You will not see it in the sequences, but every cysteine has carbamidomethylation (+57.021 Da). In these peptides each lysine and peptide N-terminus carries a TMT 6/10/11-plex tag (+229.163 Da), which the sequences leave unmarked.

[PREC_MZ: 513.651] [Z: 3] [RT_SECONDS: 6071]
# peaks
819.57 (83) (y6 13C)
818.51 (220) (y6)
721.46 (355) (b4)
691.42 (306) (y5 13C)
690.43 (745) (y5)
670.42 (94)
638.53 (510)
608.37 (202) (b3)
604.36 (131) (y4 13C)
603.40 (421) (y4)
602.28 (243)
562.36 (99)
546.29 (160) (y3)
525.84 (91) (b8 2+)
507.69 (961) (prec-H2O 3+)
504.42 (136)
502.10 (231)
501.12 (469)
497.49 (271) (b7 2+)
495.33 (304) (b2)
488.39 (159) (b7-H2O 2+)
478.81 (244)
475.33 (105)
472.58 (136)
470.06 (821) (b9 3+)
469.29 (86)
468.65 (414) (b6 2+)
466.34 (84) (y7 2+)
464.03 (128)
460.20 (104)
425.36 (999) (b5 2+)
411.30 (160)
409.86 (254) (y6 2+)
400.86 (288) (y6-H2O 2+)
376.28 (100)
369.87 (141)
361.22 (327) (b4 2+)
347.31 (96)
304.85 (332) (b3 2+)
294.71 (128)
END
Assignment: QHLLQSGGKL
Conf.: secure
Formula: C63[13C]8H121N17[15N]2O18 | Backbone bonds with an ion: 8 of 9 | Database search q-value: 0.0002 | Residues whose order the peaks leave open: Q1-H2

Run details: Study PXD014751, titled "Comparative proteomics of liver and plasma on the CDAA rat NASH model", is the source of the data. Sample origin: Rattus norvegicus. Sample conditions: strain: Han Wistar (RjHan:WI); time: 12 weeks on diet; diet: CDAA and CSAA animals mixed in one TMT plex. Digestion enzyme: trypsin. Instrument = Orbitrap Fusion Lumos; fragmentation = CID. MS2 resolution: low (0.5 m/z tolerance).